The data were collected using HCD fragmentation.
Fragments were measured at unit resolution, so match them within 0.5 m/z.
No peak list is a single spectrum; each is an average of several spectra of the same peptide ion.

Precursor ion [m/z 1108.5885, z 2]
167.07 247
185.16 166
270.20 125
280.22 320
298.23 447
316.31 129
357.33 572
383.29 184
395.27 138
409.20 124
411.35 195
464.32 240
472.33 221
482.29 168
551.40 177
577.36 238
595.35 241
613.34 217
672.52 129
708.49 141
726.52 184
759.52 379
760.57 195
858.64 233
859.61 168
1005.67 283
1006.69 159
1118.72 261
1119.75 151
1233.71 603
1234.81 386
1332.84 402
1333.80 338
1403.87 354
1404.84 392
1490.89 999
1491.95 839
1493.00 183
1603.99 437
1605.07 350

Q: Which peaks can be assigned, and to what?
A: 298.23 is b3-H2O, 316.31 is b3, 357.33 is y3, 395.27 is b4-H2O, 472.33 is y4, 482.29 is b5-H2O, 595.35 is b6-H2O, 613.34 is b6, 672.52 is y6, 708.49 is b7-H2O, 726.52 is b7, 759.52 is y7, 760.57 is y7 13C, 858.64 is y8, 1005.67 is y9, 1006.69 is y9 13C, 1118.72 is y10, 1119.75 is y10 13C, 1233.71 is y11, 1234.81 is y11 13C, 1332.84 is y12, 1333.80 is y12 13C, 1403.87 is y13, 1490.89 is y14, 1491.95 is y14 13C, 1603.99 is y15, 1605.07 is y15 13C

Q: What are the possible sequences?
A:
1. EGEPSLLSAVDLFVSTVDPLK (0.99)

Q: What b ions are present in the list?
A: b3, b6 and b7.

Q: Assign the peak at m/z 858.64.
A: At m/z 858.64 the ion is y8, which denotes the last 8 residues (VSTVDPLK), charge 1+.

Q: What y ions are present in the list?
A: y3, y4, y6, y7, y8, y9, y10, y11, y12, y13, y14 and y15.